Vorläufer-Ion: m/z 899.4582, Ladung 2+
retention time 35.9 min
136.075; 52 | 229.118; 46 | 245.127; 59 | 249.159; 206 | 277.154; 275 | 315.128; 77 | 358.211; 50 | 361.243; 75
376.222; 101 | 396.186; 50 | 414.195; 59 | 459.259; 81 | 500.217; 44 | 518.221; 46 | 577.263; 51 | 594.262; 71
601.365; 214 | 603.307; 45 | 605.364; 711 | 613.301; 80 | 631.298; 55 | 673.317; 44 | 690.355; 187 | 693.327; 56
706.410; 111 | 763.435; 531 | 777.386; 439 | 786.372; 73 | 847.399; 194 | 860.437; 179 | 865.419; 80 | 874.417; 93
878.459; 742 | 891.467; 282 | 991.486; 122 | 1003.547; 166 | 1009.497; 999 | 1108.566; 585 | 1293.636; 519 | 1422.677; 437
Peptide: IYVEGQVMN(+0.98)GTPFITK
Confidence: near certain, 99%
Other contenders: -
Mass error: -0.0 ppm
Intensity explained: 71%
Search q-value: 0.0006
Measured neutral mass: 1796.902 Da
Peak labels: 136.075 imm Y; 229.118 VE internal; 245.127 PF internal; 249.159 a2; 277.154 b2; 315.128 EGQ internal; 358.211 b3-18; 361.243 y3; 376.222 b3; 414.195 VEGQ internal; 459.259 TPFI internal; 605.364 y5; 673.317 b6-17; 706.410 y6; 763.435 y7; 878.459 y8; 991.486 y9-18; 1009.497 y9; 1108.566 y10; 1293.636 y12; 1422.677 y13

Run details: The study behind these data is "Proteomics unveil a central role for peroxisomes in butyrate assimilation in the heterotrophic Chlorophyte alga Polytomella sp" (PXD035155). The sample originates from Polytomella sp. SAG 198.80. The sample: strain: SAG 198.80; material: cells; medium: HBP medium with butyrate (1 gC/L); time: exponential growth phase. Digestion protease: trypsin. Instrument of acquisition: Q Exactive HF.